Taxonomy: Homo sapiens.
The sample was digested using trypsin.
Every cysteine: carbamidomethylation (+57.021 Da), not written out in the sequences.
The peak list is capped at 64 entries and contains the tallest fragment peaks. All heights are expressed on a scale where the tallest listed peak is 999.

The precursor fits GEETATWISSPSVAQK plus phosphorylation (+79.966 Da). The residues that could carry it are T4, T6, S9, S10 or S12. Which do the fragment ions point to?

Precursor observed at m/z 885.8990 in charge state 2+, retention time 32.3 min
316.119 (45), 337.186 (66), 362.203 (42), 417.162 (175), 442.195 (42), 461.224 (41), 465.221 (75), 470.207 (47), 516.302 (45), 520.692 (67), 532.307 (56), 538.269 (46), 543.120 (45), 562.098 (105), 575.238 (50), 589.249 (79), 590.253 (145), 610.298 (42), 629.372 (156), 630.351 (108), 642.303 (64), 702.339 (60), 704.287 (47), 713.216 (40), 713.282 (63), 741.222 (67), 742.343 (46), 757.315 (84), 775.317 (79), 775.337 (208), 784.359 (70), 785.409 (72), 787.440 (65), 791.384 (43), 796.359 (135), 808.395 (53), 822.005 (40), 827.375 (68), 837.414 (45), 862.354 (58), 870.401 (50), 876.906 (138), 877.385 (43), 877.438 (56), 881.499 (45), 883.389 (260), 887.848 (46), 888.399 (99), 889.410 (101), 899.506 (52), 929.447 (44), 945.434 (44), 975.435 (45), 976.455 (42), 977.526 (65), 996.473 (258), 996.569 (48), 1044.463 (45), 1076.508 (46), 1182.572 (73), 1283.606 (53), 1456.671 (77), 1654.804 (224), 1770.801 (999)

The modification is on S10: GEETATWISS[+79.9663]PSVAQK. The evidence from y7 at 796.359 and b9 at 975.435 fits S10 and not S9. Agreement with y5 at 532.307 and y6 at 629.372 is found for S10 but not for S12. Putting the modification on S10 matches y7 at 796.359, y8 at 883.389 and y9 at 996.473; putting it on T6 does not.

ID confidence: 0.98
Peaks accounted for:
| m/z | ion |
|---|---|
| 532.31 | y5 |
| 629.37 | y6 +P |
| 796.36 | y7 +S[+79.9663] |
| 883.39 | y8 +S |
| 442.20 | y8^2 |
| 996.47 | y9 +I |
| 1182.57 | y10 +W |
| 1283.61 | y11 +T |
| 642.30 | y11^2 |
| 316.12 | b3 +GEE |
| 417.16 | b4 +T |
| 589.25 | b6 +AT |
| 775.32 | b7 +W |
| 888.40 | b8 +I |
| 975.44 | b9 +S |
| 785.41 | y8-98 |
| 784.36 | y14-17^2 |
| 808.40 | y15-98^2 |
| 757.32 | b7-18 |
| 870.40 | b8-18 |
| 1044.46 | b10-98 |
| 876.91 | precursor-18^2 |
| 877.39 | precursor-17^2 |
| 1770.80 | precursor |
| 889.41 | b8+i |